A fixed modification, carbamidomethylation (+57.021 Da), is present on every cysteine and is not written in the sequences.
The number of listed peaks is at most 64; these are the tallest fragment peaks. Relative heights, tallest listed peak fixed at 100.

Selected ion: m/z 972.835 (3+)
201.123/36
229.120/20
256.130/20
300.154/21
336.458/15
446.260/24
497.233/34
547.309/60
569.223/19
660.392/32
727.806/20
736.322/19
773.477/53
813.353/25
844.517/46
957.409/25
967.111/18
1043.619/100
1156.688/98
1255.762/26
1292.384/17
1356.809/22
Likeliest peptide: EVASQANDAAGDGTTTATVLAQAIITEGLK
ID confidence: high, 90%
Lower-ranked matches: none in contention
Modifications: none; Formula: C122H206N34O48; Theoretical neutral mass: 2915.4724 Da; Intensity explained: 76%; Cleavages seen: 11 of 29
Peaks accounted for: 1043.619 (y10) | 1156.688 (y11) | 547.309 (y5) | 773.477 (y7) | 844.517 (y8) | 201.123 (a2) | 497.233 (b5-H2O) | 660.392 (y6) | 1255.762 (y12) | 446.260 (y4) | 1356.809 (y13) | 300.154 (b3) | 229.120 (b2)

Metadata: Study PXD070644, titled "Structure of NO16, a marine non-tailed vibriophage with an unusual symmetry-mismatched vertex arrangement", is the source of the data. Species listed for the study: Vibrio anguillarum and Elsinorevirus NO16. The study solves the cryo-EM structure of the non-tailed marine vibriophage NO16 and uses proteomics to identify the proteins in the virion. One run is the whole purified virion preparation. The other is a 60 kDa SDS-PAGE band excised to identify contaminants of the purification. Recorded for this sample: material: SDS-PAGE gel band (60 kDa) of purified phage preparation; extract: in-gel trypsin digestion. Protease for the digest: trypsin. These are HCD spectra acquired on Orbitrap Exploris 240.